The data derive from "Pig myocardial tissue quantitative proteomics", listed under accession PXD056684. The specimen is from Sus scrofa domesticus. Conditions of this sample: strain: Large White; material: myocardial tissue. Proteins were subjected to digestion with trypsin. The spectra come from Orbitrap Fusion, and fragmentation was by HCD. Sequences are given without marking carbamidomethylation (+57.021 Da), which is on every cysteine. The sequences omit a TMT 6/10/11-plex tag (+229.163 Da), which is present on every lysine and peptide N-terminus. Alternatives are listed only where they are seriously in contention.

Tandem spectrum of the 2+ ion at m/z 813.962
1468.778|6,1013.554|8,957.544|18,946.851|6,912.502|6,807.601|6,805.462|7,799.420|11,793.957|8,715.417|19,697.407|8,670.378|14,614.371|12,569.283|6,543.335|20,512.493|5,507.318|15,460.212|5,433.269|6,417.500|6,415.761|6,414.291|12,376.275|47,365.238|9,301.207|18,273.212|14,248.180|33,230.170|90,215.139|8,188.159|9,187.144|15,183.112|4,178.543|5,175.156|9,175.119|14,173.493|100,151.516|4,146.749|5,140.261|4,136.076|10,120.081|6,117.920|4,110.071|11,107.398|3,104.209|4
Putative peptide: ALEATIEYMK 99%
PTMs: only the fixed ones
Elemental formula: C68[13C]8H125N13[15N]2O21S
Bonds covered: 9 of 9
Precursor neutral mass: 1625.909 Da
Residues whose order the peaks leave open: none
Peak labels: tag ion at 230.170, y1 at 376.275, b3 at 543.335, b5 at 715.417, b1 at 301.207, b7 at 957.544, y2 at 507.318, a1 at 273.212, y3 at 670.378, b4 at 614.371, b2 at 414.291, y4 at 799.420, immonium Y at 136.076, y6 at 1013.554, b5-H2O at 697.407, y5 at 912.502